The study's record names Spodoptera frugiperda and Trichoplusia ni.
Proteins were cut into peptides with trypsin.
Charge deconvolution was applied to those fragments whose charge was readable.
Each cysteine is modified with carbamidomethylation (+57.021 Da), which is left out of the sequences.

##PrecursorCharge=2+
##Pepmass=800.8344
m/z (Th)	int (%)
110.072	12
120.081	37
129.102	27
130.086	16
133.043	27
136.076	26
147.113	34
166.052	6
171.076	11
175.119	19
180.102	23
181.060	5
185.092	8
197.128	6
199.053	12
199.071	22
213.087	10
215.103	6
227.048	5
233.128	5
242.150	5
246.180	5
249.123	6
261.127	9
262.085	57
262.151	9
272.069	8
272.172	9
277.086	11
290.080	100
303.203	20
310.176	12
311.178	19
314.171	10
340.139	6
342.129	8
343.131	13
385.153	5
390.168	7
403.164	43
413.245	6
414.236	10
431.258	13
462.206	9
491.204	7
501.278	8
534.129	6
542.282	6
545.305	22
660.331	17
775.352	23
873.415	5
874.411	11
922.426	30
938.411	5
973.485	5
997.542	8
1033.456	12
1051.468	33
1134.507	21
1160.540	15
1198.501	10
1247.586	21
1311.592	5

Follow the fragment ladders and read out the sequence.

Given a precursor m/z of 800.8344 and a charge of 2+, the neutral mass equals 1599.654 Da.

y series, C-terminal residue first, counted from water plus a proton (19.018):
y1 147.113: +128.095 = K
y2 246.180: +99.067 = V
y3 303.203: +57.023 = G
y4 431.258: +128.055 = Q
y5 545.305: +114.047 = N
y6 660.331: +115.026 = D
y7 775.352: +115.021 = D
y8 922.426: +147.074 = F
y9 1051.468: +129.042 = E
y10 1198.501: +147.033 = M(+15.99)
y11 1311.592: +113.091 = L/I
The gap from the last y ion to the whole peptide (MH+) is 289.07, which corresponds to a gap consistent with C(+57.02) + E

Series: b; read from: N-terminus; start: a proton (1.007):
b2 290.080: +289.073 = a gap consistent with C(+57.02) + E
b3 403.164: +113.084 = L/I

Reading, N- to C-terminus: <gap 289.073>LM[Oxidation]EFDDNQGVK (unresolved stretches are given as masses). L stands for leucine or isoleucine, which have the same mass.

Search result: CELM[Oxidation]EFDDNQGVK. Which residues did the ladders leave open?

C[Carbamidomethyl]E weighs 289.073, for the gap of 289.073.
Total: 1599.655 Da calculated, 1599.654 Da from the precursor.

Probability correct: 99%
Peak identities: y(1) 147.113, y(2) 246.180, y(3) 303.203, y(4) 431.258, y(5) 545.305, y(6) 660.331, y(7) 775.352, y(8) 922.426, y(9) 1051.468, y(10) 1198.501, y(11) 1311.592, b(2) 290.080, b(3) 403.164, y(1)-H2O 129.102, y(1)-NH3 130.086, y(4)-NH3 414.236, y(9)-H2O 1033.456, y(10)-CH4SO 1134.507, y(11)-CH4SO 1247.586, b(2)-H2O 272.069, b(3)-H2O 385.153, a(1) 133.043, a(2) 262.085, int(LM[Oxidation]) 261.127, int(M[Oxidation]E) 277.086, int(ELM[Oxidation]) 390.168, imm. F 120.081